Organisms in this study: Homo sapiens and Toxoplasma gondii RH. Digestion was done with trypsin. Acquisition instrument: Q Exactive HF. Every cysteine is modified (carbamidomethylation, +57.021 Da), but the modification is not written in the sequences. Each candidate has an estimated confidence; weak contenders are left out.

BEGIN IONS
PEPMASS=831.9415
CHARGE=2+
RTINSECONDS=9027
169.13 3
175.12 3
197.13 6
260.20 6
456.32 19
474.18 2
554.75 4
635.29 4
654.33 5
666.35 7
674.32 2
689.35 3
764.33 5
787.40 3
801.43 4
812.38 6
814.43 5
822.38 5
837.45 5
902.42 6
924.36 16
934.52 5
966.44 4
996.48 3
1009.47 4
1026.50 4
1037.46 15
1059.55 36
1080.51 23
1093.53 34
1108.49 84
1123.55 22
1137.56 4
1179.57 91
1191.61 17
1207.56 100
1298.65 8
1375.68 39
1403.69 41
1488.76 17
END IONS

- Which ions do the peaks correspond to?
  260.20: y2 +IK
456.32: y4 +PV
635.29: b4
764.33: b5 +E
924.36: b6 +C
1037.46: b7 +L
1108.49: b8 +A
554.75: b8²⁺
1207.56: b9 +V
1403.69: b11 +PV
1488.76: y12-H2O
1179.57: a9
1375.68: a11
169.13: int(VP-CO)
197.13: int(VP)

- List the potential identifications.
  RWYEECLAVPVIK
Conf.: 99%

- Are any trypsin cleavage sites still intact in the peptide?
  Missed sites: 1, after R1.

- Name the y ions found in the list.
  y2 and y4.